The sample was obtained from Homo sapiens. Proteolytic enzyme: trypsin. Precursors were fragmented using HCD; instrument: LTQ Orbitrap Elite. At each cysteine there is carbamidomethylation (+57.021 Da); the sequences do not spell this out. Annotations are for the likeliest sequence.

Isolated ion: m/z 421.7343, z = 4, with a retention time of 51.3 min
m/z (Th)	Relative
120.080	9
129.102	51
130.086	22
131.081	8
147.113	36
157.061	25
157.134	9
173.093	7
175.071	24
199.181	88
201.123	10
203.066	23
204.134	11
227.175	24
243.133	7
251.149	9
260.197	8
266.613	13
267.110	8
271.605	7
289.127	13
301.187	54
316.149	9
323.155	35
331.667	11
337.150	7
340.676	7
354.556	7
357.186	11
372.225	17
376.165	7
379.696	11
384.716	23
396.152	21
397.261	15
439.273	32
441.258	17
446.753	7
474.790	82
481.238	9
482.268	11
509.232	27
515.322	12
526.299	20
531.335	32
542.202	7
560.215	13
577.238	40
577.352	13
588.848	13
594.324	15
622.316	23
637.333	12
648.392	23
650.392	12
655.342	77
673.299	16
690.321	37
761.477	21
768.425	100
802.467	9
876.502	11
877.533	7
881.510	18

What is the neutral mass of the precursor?
1682.908 Da, calculated as (m/z − 1.00728) × 4.

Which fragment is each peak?
129.10 [y1-H2O+], 130.09 [y1-NH3+], 147.11 [y1+], 260.20 [y2+], 289.13 [b5++], 337.15 [b6-NH3++], 376.17 [b3+], 384.72 [y6++], 396.15 [internal EEH], 441.26 [y7++], 509.23 [internal LEEH], 526.30 [y4+], 560.22 [b5-NH3+], 577.24 [b5+], 637.33 [y5-H2O+], 655.34 [y5+], 673.30 [b6-NH3+], 690.32 [b6+], 768.43 [y6+], 881.51 [y7+]

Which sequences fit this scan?
CKSSNLIILEEHLK 99%

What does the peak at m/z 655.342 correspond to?
The m/z 655.342 peak is y5+, meaning the last 5 residues (EEHLK), charge 1+.

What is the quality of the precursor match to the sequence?
Expected m/z 421.7329; deviation +3.3 ppm.

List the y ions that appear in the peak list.
y1, y2, y4, y5, y6 and y7.